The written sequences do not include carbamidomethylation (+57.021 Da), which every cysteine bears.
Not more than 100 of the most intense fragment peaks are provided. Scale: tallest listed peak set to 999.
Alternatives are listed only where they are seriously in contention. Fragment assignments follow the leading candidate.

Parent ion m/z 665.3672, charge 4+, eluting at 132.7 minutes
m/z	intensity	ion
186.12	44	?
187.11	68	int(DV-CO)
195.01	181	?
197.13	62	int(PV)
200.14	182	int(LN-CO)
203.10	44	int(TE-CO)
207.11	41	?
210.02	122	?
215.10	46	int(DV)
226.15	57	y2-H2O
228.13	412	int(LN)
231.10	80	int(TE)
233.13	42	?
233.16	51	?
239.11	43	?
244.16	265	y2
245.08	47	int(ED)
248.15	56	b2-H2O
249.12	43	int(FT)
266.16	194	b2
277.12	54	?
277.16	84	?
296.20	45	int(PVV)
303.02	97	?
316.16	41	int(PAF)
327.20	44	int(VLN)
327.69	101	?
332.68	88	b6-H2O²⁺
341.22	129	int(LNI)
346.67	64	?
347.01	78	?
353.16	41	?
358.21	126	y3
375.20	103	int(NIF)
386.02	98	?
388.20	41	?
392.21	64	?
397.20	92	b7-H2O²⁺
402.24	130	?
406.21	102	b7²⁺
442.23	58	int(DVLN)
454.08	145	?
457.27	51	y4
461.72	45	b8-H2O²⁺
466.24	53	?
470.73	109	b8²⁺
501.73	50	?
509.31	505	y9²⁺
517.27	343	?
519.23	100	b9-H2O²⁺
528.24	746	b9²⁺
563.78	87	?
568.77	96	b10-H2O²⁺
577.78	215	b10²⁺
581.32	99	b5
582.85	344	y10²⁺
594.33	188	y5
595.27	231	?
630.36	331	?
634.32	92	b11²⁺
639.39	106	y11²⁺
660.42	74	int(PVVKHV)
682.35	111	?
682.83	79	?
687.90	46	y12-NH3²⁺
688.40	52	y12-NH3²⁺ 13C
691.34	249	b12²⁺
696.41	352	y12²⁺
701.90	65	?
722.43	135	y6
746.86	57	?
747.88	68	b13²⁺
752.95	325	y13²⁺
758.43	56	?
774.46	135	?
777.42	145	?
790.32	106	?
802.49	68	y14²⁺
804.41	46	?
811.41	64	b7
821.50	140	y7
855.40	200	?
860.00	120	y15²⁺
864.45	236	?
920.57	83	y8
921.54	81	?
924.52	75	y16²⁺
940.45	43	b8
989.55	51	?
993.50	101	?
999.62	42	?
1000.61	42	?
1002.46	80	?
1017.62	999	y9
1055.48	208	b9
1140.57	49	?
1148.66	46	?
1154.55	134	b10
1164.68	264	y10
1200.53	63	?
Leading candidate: HKPAFTEEDVLNIFPVVKHVNPK (firm)
PTMs: none
Formula: C124H192N32O33
Calculated mass: 2657.4330 Da
Precursor neutral mass: 2657.440 Da
Order not shown by the fragments: H1-K2, P3-F5, T6-E7, P22-K23

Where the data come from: The study covers Homo sapiens and Mus musculus. The digestion used trypsin. Analysis was carried out on Q Exactive.